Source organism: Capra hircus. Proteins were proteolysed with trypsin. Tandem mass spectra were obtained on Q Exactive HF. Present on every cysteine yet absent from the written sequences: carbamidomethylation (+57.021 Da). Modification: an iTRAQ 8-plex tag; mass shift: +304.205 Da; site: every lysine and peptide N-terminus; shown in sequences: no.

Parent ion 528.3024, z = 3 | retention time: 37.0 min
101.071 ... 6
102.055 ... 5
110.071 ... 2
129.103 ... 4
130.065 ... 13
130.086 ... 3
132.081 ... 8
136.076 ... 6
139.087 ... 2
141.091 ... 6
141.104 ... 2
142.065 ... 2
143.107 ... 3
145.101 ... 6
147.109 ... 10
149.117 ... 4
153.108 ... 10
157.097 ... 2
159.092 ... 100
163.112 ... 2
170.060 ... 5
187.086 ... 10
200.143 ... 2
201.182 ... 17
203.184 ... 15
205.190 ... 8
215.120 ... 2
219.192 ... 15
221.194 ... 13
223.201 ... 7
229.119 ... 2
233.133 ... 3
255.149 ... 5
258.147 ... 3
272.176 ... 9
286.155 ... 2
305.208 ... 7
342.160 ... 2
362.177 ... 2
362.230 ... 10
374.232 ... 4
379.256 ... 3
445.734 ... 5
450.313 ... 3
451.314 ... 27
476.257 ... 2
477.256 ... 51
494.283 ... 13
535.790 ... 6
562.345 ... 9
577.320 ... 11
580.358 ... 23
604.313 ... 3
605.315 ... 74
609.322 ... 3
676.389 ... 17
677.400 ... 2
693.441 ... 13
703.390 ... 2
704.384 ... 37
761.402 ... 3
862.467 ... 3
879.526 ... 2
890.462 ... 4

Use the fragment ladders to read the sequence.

A precursor at m/z 528.3024 with charge 3+ means a neutral mass of 1581.885 Da.

y series read C-terminus first; origin at water plus a proton (19.018):
y1 451.314: +432.296 = K(+304.21)
y2 580.358: +129.044 = E
y3 693.441: +113.083 = L/I
y4 879.526: +186.085 = W
Gap from the last y ion to MH+: 703.37 = unidentified residues

Take a proton (1.007) as the start and read the b series from the N-terminus:
b1 362.230: +361.223 = G with the terminal +304.21
b2 477.256: +115.026 = D
b3 605.315: +128.059 = Q
b4 704.384: +99.069 = V
b5 890.462: +186.078 = W
The gap from the last b ion to the whole peptide (MH+, less water) is 674.42, which corresponds to unidentified residues

The peptide in the match is GDQVWIEK, at 1581.898 Da by calculation. The steps do not tell L from I, so the letters chosen there are not shown by the ladders.

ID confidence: 99%
Interpreted peaks:
W immonium: 159.092
b_3: 605.315
b_2: 477.256
b_4: 704.384
y_1: 451.314
y_2: 580.358
a_4: 676.389
y_3: 693.441
a_3: 577.320
b_1: 362.230
y_2-H2O: 562.345
whole tag: 305.208
Q immonium: 101.071
E immonium: 102.055
b_5: 890.462
a_5: 862.467
y_4: 879.526
internal VW: 286.155